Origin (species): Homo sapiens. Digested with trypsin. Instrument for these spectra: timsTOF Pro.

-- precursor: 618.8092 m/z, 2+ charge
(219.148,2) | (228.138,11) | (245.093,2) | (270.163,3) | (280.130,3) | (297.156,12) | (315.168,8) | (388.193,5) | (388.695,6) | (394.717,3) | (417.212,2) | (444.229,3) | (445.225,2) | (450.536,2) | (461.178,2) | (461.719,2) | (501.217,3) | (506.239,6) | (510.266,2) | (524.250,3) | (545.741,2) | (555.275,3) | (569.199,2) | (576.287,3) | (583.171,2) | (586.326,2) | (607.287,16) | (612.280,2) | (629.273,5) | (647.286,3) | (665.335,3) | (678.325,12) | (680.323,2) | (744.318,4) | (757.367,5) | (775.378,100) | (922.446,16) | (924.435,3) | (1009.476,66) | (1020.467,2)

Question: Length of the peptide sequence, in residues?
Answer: Residues: 11.

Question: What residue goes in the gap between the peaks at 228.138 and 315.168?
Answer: With a residue mass of 87.032, serine (S) matches the gap of 87.030.

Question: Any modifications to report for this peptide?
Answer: Yes, namely propionamide on C9.

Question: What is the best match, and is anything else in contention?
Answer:
#1 NISFPATGC[+71.0371]QK (0.99)

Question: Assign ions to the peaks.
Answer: 228.14 is b2, 297.16 is b3-H2O, 315.17 is b3, 388.19 is y7++, 417.21 is int FPAT, 444.23 is b4-H2O, 461.18 is int TGC[+71.0371]Q, 501.22 is int PATGC[+71.0371], 506.24 is y4, 607.29 is y5, 629.27 is int PATGC[+71.0371]Q, 678.33 is y6, 757.37 is y7-H2O, 775.38 is y7, 922.45 is y8, 1009.48 is y9

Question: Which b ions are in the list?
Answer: b2 and b3.